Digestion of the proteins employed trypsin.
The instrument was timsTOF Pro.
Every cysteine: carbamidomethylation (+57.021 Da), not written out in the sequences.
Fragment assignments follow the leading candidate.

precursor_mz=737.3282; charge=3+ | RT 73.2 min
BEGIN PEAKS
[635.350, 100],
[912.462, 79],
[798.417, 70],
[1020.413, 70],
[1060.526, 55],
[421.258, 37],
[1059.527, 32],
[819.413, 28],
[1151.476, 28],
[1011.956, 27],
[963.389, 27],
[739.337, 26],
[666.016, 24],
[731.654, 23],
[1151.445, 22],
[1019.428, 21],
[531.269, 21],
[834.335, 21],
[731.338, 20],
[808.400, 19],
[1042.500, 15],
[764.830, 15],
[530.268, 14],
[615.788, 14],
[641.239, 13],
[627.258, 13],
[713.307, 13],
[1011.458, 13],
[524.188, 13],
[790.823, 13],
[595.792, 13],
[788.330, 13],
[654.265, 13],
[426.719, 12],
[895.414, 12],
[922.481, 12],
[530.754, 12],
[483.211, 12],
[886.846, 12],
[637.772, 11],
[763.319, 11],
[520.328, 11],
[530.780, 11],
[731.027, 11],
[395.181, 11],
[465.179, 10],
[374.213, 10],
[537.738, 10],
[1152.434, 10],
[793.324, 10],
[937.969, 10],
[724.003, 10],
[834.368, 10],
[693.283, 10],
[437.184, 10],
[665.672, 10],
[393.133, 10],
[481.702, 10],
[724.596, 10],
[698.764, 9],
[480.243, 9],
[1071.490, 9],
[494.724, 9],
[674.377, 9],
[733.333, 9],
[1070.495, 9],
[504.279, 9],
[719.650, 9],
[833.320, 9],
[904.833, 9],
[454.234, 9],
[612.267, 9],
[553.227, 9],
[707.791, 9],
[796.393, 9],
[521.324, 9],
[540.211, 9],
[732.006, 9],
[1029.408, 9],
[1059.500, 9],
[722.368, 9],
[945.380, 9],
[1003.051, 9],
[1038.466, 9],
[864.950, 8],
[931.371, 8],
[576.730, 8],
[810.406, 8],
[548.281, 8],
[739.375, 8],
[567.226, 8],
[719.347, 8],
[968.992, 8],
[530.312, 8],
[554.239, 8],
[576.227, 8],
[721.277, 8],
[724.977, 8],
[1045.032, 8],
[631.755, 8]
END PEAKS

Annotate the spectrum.
y3 +FVR at 421.258, y4 +V at 520.328, y5 +D at 635.350, y6 +Y at 798.417, y7 +N at 912.462, y8 +F at 1059.527, y8++ at 530.268, y9++ +M at 595.792, y17++ at 1011.458, b7 at 763.319, b8 +A at 834.335, b9 +E at 963.389, b10 +G at 1020.413, b11 +M at 1151.445, b11++ at 576.227, b14++ +FNY at 788.330, y7-NH3 at 895.414, y8-NH3 at 1042.500, y10-NH3++ at 615.788, b9-H2O at 945.380, b11-H2O++ at 567.226, b12-NH3++ at 641.239, b16-NH3++ at 886.846, prec-H2O+++ at 731.338, prec-NH3+++ at 731.654, int EGMF at 465.179, int FNYD at 540.211, b11++ 13C at 576.730, y17++ 13C at 1011.956

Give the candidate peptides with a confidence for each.
STN(+0.98)TKDDAEGMFNYDVFVR [95%]

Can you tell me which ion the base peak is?
mz=635.350; ion=y5; description=the last 5 residues (DVFVR), charge 1+

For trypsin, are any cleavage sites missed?
Cleavage was missed after K5, for a total of 1.

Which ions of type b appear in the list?
b7, b8, b9, b10, b11 and b14.